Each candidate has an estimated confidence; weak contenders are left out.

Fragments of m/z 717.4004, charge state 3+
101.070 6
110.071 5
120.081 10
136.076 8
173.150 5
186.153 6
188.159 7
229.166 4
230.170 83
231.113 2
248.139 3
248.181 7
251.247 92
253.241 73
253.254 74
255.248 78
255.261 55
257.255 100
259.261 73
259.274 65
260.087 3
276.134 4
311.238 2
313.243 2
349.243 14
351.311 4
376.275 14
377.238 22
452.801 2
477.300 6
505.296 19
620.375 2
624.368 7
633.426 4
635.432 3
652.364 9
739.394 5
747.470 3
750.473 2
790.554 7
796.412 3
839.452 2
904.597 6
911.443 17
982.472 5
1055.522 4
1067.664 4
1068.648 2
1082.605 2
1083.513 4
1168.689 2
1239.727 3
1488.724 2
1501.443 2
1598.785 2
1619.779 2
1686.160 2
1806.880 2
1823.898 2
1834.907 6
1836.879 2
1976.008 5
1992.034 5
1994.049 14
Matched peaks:
376.275 → y1 +K(tmt)
790.554 → y3 +GK(tmt)
904.597 → y4 +N
452.801 → y4^2
1067.664 → y5 +Y
620.375 → y7^2 +AT
377.238 → b1 +(tmt)-F
505.296 → b2 +Q
652.364 → b3 +F
739.394 → b4 +S
796.412 → b5 +G
911.443 → b6 +D
982.472 → b7 +A
349.243 → a1
477.300 → a2
624.368 → a3
101.070 → Imm-Q
120.081 → Imm-F
136.076 → Imm-Y
230.170 → cleaved tag
Putative peptide: (tmt)-FQFSGDATYNGK(tmt)K(tmt)
Confidence: very high
Mods: a TMT 6/10/11-plex tag on the N-terminus, a TMT 6/10/11-plex tag on K12 and a TMT 6/10/11-plex tag on K13 | Chemical formula: C90[13C]12H155N20[15N]3O27 | Theoretical neutral mass: 2149.1776 Da | Error: +0.8 ppm | Share of listed intensity explained: 25% | Backbone bonds with an ion: 11 of 12 | Taxon: Mytilus galloprovincialis | Order not shown by the fragments: G11-K12

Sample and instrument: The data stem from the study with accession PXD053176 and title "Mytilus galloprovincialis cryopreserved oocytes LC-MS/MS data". Source species: Mytilus galloprovincialis. Experimental condition: material: oocytes; multiplexed conditions: seawater control, DMSO 1.5 M, ethylene glycol 1.5 M, each cryoprotectant with flash freezing or monitored slow freezing; fraction: 7. Proteins were proteolysed with trypsin. Data acquired on LTQ Orbitrap Elite.